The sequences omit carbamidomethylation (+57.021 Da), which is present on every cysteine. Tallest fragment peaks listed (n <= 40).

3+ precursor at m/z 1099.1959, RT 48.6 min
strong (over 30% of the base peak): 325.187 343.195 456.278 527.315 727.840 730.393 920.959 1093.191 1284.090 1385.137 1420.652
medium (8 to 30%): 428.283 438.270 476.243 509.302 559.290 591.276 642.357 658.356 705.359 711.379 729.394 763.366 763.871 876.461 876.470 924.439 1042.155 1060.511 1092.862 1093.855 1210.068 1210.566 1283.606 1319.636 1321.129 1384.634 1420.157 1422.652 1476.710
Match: VATAIAMAFDNAALHGTNAPSAFQGYLDQSNK at M+1
Estimated confidence: 70%
Close rivals: VATAIAMAFDNAALHGTN[Deamidated]APSAFQGYLDQSNK (confidence 10%); none of these (confidence 20%)
Source protein: Major capsid protein (14, Q9B0A7) | Location: 117-148 | Protein's organism: Mycobacterium phage
Fragment assignments, assuming the first:
| m/z | ion |
|---|---|
| 325.187 | b4-H2O |
| 343.195 | b4 |
| 428.283 | a5 |
| 438.270 | b5-H2O |
| 456.278 | b5 |
| 476.243 | y4 |
| 509.302 | b6-H2O |
| 527.315 | b6 |
| 591.276 | y5 |
| 658.356 | b7 |
| 711.379 | b8-H2O |
| 727.840 | y13²⁺ |
| 729.394 | b8 |
| 730.393 | b8 isotope |
| 763.366 | y14²⁺ |
| 763.871 | y14²⁺ isotope |
| 876.461 | b9 |
| 920.959 | b19²⁺ |
| 924.439 | y8 |
| 1042.155 | y30³⁺ |
| 1092.862 | p-H2O³⁺ |
| 1093.191 | p-NH3³⁺ |
| 1210.068 | y23²⁺ |
| 1210.566 | y23²⁺ isotope |
| 1283.606 | y24²⁺ |
| 1384.634 | y26²⁺ |
| 1385.137 | y26²⁺ isotope |
| 1420.157 | y27²⁺ |
| 1420.652 | y27²⁺ isotope |
| 1476.710 | y28²⁺ |

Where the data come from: The sample was prepared from Mycobacterium phage Bxb1. Experimental condition: material: purified phage particles; extract: SDS lysate, S-trap tryptic digest. Proteolysis: trypsin. The mass spectrometer used for acquisition was timsTOF Pro 2.